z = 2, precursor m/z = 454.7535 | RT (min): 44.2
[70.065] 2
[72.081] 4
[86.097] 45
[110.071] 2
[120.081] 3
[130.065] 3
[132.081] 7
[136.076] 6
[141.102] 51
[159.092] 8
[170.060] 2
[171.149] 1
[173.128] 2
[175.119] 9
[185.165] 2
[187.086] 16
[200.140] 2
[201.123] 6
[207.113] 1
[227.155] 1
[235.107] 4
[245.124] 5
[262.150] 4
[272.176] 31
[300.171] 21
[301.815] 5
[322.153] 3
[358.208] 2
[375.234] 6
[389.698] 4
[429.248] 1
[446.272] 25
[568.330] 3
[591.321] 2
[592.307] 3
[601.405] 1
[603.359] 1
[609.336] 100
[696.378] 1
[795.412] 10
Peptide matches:
* LWYAISR | 99%
Formula: C44H65N11O10
Error: +0.9 ppm
Intensity explained: 73%
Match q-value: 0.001
Protein match: Beta-lactamase-like protein (SMACR_01340, A0A8S8ZW49)
Residues: 322-328
Termini: one end was not made by the enzyme
Residues the ladder does not order: none
Peak assignments: 175.119: y1, 262.150: y2, 375.234: y3, 446.272: y4, 609.336: y5, 795.412: y6, 300.171: b2, 245.124: y2-NH3, 358.208: y3-NH3, 429.248: y4-NH3, 591.321: y5-H2O, 592.307: y5-NH3, 389.698: y6-NH3^2, 272.176: a2, 173.128: int IS-CO, 201.123: int IS, 207.113: int YA-CO, 235.107: int YA, 86.097: imm L/I, 136.076: imm Y, 159.092: imm W

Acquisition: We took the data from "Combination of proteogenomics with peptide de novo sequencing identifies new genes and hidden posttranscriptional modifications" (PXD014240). Species sampled: Sordaria macrospora. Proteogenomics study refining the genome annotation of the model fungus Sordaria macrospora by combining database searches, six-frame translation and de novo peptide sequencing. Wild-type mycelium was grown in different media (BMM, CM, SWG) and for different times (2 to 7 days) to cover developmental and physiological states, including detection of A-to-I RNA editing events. Sample conditions: strain: R19027 (wild type); genotype: wild type; genome: PRJNA391581; material: mycelium; time: 7 days; medium: BMM liquid medium; method: trypsin digestion, pH 8. The digestion used trypsin.